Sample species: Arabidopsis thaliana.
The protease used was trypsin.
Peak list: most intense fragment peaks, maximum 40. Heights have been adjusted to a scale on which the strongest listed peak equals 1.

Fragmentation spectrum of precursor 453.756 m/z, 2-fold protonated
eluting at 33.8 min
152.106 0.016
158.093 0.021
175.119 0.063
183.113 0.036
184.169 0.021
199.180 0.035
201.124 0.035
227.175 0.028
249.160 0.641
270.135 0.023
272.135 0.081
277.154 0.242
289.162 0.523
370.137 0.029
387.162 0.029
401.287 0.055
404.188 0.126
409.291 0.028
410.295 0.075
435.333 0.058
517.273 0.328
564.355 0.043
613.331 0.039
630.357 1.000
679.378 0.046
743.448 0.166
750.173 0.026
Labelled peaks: y1-NH3 = 158.093, y1 = 175.119, int. LI-CO = 199.180, int. LI = 227.175, a2 = 249.160, y2-NH3 = 272.135, b2 = 277.154, y2 = 289.162, y3-NH3 = 387.162, y3 = 404.188, y4 = 517.273, y5-NH3 = 613.331, y5 = 630.357
Assignment: YLILDNR (confidence 50%); or YLLLDNR (confidence 50%)
Measured neutral mass: 905.497 Da